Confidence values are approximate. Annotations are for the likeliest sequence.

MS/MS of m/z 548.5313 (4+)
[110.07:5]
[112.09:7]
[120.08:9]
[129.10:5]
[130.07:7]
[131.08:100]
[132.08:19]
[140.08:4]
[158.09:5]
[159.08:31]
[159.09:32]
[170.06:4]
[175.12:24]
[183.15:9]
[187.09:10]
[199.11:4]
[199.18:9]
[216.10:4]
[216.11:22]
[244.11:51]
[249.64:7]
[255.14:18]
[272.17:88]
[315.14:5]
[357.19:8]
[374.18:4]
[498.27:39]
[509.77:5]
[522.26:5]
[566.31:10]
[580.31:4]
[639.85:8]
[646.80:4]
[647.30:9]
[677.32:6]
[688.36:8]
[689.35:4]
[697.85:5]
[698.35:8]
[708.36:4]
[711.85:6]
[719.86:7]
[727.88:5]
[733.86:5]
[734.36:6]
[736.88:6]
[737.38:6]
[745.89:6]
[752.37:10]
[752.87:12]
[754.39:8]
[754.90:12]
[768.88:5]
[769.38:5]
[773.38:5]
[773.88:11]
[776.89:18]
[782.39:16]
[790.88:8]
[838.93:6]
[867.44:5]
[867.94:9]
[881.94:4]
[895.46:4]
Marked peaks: no assignments
Call: no reliable match
Measured neutral mass: 2190.096 Da

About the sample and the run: Species of origin: Rattus norvegicus. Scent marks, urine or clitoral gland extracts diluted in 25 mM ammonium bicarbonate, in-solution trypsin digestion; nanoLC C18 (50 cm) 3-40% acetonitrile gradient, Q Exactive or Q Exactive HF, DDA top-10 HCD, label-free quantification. Experimental condition: method: nanoLC-MS/MS, data-dependent acquisition, label-free. Proteins were cut into peptides with trypsin.